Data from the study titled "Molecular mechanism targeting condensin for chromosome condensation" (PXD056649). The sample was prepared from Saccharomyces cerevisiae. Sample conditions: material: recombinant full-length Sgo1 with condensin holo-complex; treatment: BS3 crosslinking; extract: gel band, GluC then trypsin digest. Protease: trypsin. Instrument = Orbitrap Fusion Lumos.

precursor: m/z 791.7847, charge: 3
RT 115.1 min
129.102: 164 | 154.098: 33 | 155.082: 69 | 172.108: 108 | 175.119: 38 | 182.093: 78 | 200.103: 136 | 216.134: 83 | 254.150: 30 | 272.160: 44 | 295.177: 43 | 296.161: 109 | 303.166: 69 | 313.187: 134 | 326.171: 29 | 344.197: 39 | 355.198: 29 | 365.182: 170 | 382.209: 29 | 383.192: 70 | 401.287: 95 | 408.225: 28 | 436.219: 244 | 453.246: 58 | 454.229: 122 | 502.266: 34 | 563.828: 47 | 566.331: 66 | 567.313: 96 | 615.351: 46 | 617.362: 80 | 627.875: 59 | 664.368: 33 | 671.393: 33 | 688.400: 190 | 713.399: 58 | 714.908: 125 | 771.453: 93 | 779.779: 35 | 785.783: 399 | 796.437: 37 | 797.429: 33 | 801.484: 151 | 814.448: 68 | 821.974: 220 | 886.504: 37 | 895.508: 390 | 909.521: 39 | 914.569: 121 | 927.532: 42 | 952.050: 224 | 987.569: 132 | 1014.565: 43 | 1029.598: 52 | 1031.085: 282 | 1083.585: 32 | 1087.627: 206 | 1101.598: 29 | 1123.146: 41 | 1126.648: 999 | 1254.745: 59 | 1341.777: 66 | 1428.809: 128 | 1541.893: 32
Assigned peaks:
m/z 1126.648: y(10)
m/z 785.783: precursor-H2O+++
m/z 895.508: y(16)++
m/z 1031.085: y(19)++
m/z 952.050: y(17)++
m/z 821.974: y(15)++
m/z 1087.627: y(20)++
m/z 688.400: y(6)
m/z 801.484: y(7)
m/z 200.103: b(2)
m/z 313.187: b(3)
m/z 987.569: y(18)++
m/z 1428.809: y(13)
m/z 714.908: y(13)++
m/z 454.229: b(5)-NH3
m/z 914.569: y(8)
m/z 296.161: b(3)-NH3
m/z 172.108: a(2)
m/z 567.313: b(6)-NH3
m/z 401.287: y(3)
m/z 771.453: y(14)++
m/z 216.134: int SK
m/z 617.362: y(5)
m/z 182.093: b(2)-H2O
m/z 383.192: b(4)-NH3
m/z 303.166: int SSK
m/z 814.448: b(8)-H2O
m/z 566.331: b(6)-H2O
m/z 1341.777: y(12)
m/z 627.875: y(11)++
m/z 1254.745: y(11)
m/z 453.246: b(5)-H2O
m/z 713.399: b(7)-H2O
m/z 1029.598: y(9)
m/z 563.828: y(10)++
m/z 615.351: b(12)-H2O++
m/z 272.160: int ALS
m/z 295.177: b(3)-H2O
m/z 1014.565: b(10)-H2O
m/z 927.532: b(9)-H2O
m/z 1123.146: y(21)++
m/z 175.119: y(1)
m/z 886.504: y(16)-H2O++
m/z 671.393: y(12)++
m/z 664.368: b(13)-NH3++
m/z 1541.893: y(14)
m/z 254.150: int ALS-H2O
m/z 326.171: int PDI
m/z 1101.598: b(11)-H2O
m/z 382.209: b(4)-H2O
First choice: QALSALFTISSKPDILATDLIR (0.99)
Monoisotopic mass: 2372.3315 Da; Bonds covered: 19 of 21; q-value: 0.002; Species: Saccharomyces cerevisiae; Termini: one end was not made by the enzyme; Residues whose order the peaks leave open: T18-D19